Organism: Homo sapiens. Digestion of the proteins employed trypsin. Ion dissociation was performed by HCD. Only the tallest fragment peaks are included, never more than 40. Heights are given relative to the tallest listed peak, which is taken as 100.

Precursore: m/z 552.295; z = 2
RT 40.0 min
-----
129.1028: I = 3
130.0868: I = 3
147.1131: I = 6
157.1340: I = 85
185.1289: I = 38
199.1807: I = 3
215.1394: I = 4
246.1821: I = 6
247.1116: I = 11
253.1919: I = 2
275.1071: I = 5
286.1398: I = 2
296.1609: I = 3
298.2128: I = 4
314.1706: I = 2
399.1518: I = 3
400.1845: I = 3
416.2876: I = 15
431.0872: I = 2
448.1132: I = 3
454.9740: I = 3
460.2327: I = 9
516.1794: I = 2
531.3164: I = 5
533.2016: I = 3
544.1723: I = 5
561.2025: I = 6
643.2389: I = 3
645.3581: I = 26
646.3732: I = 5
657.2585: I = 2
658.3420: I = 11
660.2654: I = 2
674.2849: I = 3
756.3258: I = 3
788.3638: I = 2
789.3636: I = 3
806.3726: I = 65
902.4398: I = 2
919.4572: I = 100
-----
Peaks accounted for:
y1-H2O 129.1028
y1-NH3 130.0868
y1 147.1131
a2 157.1340
b2 185.1289
y2 246.1821
internal DGL 286.1398
b3 298.2128
y4 416.2876
internal C[Carbamidomethyl]N[Deamidated]DG 448.1132
y8 2+ 460.2327
y5 531.3164
y7-H2O 788.3638
y7 806.3726
y8 919.4572
Possible sequences:
- AILC[Carbamidomethyl]N[Deamidated]DGLVK - 99%
Mods: carbamidomethylation on C4 and deamidation on N5
From protein: PRKCA-binding protein (PICK1, Q9NRD5)
Residues: 142-151
Protein's organism: Homo sapiens
Neutral mass: 1102.575 Da
Stretches of unproven order: A1-I2, C4-N5, G7-L8